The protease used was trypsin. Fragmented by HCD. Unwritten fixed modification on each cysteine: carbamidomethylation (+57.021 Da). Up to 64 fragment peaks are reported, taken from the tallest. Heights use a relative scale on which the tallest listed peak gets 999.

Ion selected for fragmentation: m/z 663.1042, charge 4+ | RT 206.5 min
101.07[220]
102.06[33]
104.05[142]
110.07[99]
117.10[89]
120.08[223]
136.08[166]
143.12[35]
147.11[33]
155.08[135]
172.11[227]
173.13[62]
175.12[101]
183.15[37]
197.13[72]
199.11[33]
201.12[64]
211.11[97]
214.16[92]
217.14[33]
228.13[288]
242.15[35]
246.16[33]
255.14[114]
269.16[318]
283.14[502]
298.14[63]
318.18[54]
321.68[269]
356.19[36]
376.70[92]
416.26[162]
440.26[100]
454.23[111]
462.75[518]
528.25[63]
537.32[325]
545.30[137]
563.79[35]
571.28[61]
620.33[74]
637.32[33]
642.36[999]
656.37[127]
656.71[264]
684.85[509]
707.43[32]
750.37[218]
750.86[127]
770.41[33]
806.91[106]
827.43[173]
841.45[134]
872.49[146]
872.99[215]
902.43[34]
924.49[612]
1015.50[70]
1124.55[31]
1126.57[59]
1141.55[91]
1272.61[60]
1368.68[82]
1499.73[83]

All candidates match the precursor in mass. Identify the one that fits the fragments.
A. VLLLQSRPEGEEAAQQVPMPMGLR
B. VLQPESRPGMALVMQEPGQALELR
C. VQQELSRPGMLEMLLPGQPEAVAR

The answer is C. Per candidate, the matched b and y ions number 1 for A, 1 for B and 20 for C.

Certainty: 99%
Peak labels:
y1 175.12
y2 246.16
y4 416.26
y5 545.30
y6 642.36
y6^2 321.68
y7 770.41
y8 827.43
y9 924.49
y9^2 462.75
b2 228.13
b3 356.19
b7 841.45
b10 1126.57
b10^2 563.79
b11^2 620.33
b12^2 684.85
b13 1499.73
b13^2 750.37
b14^2 806.91
y7-H2O^2 376.70
y9-NH3^2 454.23
b2-NH3 211.11
int PG 155.08
int LS-CO 173.13
int LS 201.12
int AVA 242.15
int PGQ 283.14
int PEA 298.14
int PGMLE 528.25
imm(Q) 101.07
imm(E) 102.06
imm(M) 104.05